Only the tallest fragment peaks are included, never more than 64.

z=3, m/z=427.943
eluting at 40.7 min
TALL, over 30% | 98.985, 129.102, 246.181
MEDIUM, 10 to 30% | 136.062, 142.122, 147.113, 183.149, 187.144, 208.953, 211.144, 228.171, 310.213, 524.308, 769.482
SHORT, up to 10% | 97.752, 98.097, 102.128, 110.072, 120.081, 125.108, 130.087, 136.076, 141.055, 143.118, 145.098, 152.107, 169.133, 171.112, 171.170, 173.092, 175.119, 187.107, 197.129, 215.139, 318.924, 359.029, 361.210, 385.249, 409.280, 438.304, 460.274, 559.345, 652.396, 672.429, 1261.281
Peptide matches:
  LTAVKPIVVDVK - 0.99
Calculated mass: 1280.8068 Da; Matched intensity: 55%; Bonds covered: 9 of 11; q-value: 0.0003
Interpreted peaks:
mz,ion
129.102,y1-H2O
130.087,y1-NH3
147.113,y1
187.144,a2
197.129,b2-H2O
215.139,b2
228.171,y2-H2O
246.181,y2
310.213,internal PIV
361.210,y3
385.249,b4
409.280,internal PIVV
438.304,internal VKPI
460.274,y4
524.308,internal PIVVD
559.345,y5
672.429,y6
769.482,y7

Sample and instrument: The digest was prepared with trypsin.